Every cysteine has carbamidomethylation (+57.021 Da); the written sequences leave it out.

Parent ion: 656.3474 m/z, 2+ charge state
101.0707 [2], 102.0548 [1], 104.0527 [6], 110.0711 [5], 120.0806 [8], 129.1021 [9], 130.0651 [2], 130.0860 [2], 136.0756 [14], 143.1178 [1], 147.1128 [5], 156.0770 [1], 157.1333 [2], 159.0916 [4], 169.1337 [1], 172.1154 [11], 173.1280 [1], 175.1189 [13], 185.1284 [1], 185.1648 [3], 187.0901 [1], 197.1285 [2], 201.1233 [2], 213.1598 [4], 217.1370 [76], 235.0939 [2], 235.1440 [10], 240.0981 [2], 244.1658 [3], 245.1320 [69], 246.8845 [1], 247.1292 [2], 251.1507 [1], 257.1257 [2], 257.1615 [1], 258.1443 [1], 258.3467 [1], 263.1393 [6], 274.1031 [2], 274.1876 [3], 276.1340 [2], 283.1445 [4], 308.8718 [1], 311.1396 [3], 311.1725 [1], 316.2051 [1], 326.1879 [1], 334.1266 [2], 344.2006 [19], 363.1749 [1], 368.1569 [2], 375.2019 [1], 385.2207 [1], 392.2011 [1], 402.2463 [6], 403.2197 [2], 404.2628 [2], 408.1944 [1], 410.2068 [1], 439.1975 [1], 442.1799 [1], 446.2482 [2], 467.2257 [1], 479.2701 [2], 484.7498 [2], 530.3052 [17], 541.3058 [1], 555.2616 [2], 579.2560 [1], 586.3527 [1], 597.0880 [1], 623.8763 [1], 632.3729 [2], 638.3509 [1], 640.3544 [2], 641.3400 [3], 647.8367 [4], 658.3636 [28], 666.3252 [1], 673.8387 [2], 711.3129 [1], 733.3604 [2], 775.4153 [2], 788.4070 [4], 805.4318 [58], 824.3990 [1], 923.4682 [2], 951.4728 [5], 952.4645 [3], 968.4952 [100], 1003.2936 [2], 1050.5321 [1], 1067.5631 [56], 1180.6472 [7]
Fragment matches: 175.1189 (y1 +R), 274.1876 (y2 +V), 402.2463 (y3 +Q), 530.3052 (y4 +Q), 658.3636 (y5 +Q), 805.4318 (y6 +F), 403.2197 (y6^2), 968.4952 (y7 +Y), 484.7498 (y7^2), 1067.5631 (y8 +V), 1180.6472 (y9 +L), 245.1320 (b2 +ML), 344.2006 (b3 +V), 257.1615 (y2-17), 385.2207 (y3-17), 641.3400 (y5-17), 788.4070 (y6-17), 951.4728 (y7-17), 1050.5321 (y8-17), 326.1879 (b3-18), 217.1370 (a2), 316.2051 (a3), 647.8367 (parent-17^2), 185.1648 (LV-28 internal), 213.1598 (LV internal), 235.1440 (VY-28 internal), 257.1257 (QQ internal), 263.1393 (VY internal), 276.1340 (FQ internal), 283.1445 (YF-28 internal), 311.1396 (YF internal), 410.2068 (VYF internal), 439.1975 (YFQ internal), 101.0707 (Q immonium), 104.0527 (M immonium), 120.0806 (F immonium), 136.0756 (Y immonium)
Likeliest peptide: MLVYFQQQVR
Chance of being right: 0.99
Elemental formula: C60H94N16O15S | Precursor error: -0.2 ppm | Intensity explained: 83% | Bonds covered: 9 of 9 | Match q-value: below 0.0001

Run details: The analysed material came from Prevotella intermedia ATCC 25611 = DSM 20706. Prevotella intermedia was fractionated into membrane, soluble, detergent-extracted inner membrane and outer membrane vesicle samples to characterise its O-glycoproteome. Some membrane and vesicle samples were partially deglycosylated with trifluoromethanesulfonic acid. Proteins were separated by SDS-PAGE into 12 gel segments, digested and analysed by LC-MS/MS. Sample conditions: strain: ATCC 25611. The enzyme used for digestion was trypsin. The experiment used Orbitrap Fusion Lumos as its mass spectrometer.